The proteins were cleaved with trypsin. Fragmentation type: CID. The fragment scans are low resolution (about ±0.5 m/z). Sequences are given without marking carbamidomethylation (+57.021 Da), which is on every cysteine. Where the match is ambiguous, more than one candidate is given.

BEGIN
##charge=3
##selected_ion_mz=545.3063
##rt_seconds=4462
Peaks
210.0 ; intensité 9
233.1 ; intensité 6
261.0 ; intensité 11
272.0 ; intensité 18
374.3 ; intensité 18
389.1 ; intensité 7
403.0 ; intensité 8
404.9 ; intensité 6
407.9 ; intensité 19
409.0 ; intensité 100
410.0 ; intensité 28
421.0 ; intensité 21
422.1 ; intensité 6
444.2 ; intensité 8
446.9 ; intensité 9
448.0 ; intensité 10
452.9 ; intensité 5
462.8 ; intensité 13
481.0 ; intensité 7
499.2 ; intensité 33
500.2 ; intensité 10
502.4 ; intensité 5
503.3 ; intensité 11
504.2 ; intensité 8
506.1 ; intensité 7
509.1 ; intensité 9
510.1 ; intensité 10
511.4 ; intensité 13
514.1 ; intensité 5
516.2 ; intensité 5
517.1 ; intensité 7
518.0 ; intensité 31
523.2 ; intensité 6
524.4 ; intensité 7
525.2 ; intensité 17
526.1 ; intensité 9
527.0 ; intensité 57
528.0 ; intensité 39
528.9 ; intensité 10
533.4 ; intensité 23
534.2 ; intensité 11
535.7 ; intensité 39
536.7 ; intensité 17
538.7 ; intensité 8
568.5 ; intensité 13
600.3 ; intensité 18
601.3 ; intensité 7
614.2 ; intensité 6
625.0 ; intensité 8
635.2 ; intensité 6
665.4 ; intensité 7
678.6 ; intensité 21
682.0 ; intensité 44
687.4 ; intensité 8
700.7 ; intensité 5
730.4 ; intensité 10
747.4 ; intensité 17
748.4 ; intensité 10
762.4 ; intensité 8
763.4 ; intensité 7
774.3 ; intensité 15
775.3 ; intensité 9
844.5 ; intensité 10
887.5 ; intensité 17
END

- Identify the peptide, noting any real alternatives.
  #1 FLQGASGLLFTNLPR	confident

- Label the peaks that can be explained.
  272.0 (y2) | 499.2 (y4) | 600.3 (y5) | 747.4 (y6) | 374.3 (y6(2+)) | 516.2 (y9(2+)) | 687.4 (y13(2+)) | 389.1 (b3) | 517.1 (b5) | 774.3 (b8) | 887.5 (b9) | 444.2 (b9(2+)) | 518.0 (b10(2+)) | 568.5 (b11(2+)) | 682.0 (b13(2+)) | 233.1 (a2) | 730.4 (b14(2+) or y6-NH3) | 601.3 (y5 M+1) | 748.4 (y6 M+1) | 775.3 (b8 M+1)